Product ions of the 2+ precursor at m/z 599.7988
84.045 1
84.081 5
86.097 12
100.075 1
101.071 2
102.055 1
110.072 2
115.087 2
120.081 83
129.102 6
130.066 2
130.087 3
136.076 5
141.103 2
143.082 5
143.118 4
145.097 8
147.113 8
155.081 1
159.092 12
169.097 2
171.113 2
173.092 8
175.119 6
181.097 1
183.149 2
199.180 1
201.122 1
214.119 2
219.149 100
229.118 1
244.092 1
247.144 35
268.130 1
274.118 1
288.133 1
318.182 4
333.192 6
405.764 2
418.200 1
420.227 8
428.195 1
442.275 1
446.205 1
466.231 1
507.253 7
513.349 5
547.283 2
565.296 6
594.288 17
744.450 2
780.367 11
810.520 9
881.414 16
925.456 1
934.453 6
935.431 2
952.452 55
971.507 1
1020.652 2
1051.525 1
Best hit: FVATWSSSWK - confident
Elemental formula: C58H79N13O15 | Calculated monoisotopic mass: 1197.5819 Da | Bonds covered: 9 of 9 | From protein: Eukaryotic translation initiation factor 3 subunit B (PRT1, A0A2J8DTU9) | Residues: 594-603 | Organism: Verticillium dahliae | Observed mass: 1197.583 Da | Order taken from the database: none
Identified fragments: 147.113 [y1+], 333.192 [y2+], 420.227 [y3+], 507.253 [y4+], 594.288 [y5+], 780.367 [y6+], 881.414 [y7+], 952.452 [y8+], 1051.525 [y9+], 247.144 [b2+], 318.182 [b3+], 129.102 [y1-H2O+], 130.087 [y1-NH3+], 935.431 [y8-NH3+], 219.149 [a2+], 143.118 [internal VA-CO], 145.097 [internal AT-CO], 155.081 [internal AT-H2O], 171.113 [internal VA], 173.092 [internal AT], 274.118 [internal WS], 288.133 [internal TW], 446.205 [internal ATWS], 84.081 [immonium K-NH3], 120.081 [immonium F], 159.092 [immonium W]

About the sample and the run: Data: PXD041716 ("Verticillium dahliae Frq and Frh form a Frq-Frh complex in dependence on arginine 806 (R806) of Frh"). The biological source of the sample is Verticillium dahliae JR2. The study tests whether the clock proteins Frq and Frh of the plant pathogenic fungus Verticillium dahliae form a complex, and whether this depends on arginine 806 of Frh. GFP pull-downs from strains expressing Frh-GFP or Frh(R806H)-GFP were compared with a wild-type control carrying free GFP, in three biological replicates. Experimental condition: strain: JR2; material: mycelium; medium: simulated xylem medium; time: 2 days; extract: GFP pull-down eluate. Enzymatic digestion was performed using trypsin. The mass spectrometer used for acquisition was Q Exactive HF. Where isotope peaks gave a fragment's charge, it was converted to its singly charged m/z.